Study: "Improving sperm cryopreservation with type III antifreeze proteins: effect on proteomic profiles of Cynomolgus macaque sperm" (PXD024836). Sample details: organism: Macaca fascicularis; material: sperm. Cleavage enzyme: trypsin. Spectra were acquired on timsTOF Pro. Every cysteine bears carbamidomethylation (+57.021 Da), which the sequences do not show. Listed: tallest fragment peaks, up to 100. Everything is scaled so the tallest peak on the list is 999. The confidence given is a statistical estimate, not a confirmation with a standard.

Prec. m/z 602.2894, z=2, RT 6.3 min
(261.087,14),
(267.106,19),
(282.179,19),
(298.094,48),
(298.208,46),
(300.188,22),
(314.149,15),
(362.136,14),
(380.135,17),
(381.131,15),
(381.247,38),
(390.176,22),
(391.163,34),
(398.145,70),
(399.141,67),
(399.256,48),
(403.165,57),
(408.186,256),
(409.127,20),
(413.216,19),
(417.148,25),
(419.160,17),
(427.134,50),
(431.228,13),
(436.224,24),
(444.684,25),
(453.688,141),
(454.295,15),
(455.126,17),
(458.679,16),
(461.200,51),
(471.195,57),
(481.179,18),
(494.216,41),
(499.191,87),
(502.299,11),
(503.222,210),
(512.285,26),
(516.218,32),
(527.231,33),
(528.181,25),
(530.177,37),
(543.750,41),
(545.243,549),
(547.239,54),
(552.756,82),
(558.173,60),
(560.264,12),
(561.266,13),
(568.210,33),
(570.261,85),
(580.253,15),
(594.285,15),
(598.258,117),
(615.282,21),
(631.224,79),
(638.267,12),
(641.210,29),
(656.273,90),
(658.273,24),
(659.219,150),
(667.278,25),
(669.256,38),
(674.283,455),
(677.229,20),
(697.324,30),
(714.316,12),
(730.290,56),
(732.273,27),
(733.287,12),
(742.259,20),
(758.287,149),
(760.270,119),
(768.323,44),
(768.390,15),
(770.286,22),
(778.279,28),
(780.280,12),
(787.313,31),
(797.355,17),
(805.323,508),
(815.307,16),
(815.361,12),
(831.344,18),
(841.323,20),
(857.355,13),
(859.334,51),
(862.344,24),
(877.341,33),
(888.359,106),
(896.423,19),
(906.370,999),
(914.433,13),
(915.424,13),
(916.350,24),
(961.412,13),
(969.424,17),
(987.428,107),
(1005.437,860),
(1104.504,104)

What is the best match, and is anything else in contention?
VVVTMQ(deam)HCTK
P(correct): 0.99

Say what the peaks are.
y3 408.186
y4 545.243
y5 674.283
y6 805.323
y6^2 403.165
y7 906.370
y7^2 453.688
y8 1005.437
y8^2 503.222
y9 1104.504
y9^2 552.756
b3 298.208
b4 399.256
y3-H2O 390.176
y3-NH3 391.163
y4-H2O 527.231
y5-H2O 656.273
y6-H2O 787.313
y7-H2O 888.359
y7-H2O^2 444.684
y8-H2O 987.428
y8-H2O^2 494.216
y9-H2O^2 543.750
b4-H2O 381.247
b5-H2O 512.285
int MQ(deam) 261.087
int Q(deam)H 267.106
int VVT-H2O 282.179
int HC 298.094
int VVT 300.188
int TMQ(deam) 362.136
int HCT-H2O 381.131
int MQ(deam)H 398.145
int HCT 399.141
int Q(deam)HC 427.134
int VVTM 431.228
int VTMQ(deam) 461.200
int TMQ(deam)H 499.191
int Q(deam)HCT 528.181
int MQ(deam)HC 558.173

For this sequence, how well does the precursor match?
Against the calculated m/z of 602.2967, the error is -12.1 ppm.

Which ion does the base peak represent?
The peak at m/z 906.370 is the ion y7, which here means the last 7 residues (TMQHCTK), charge 1+.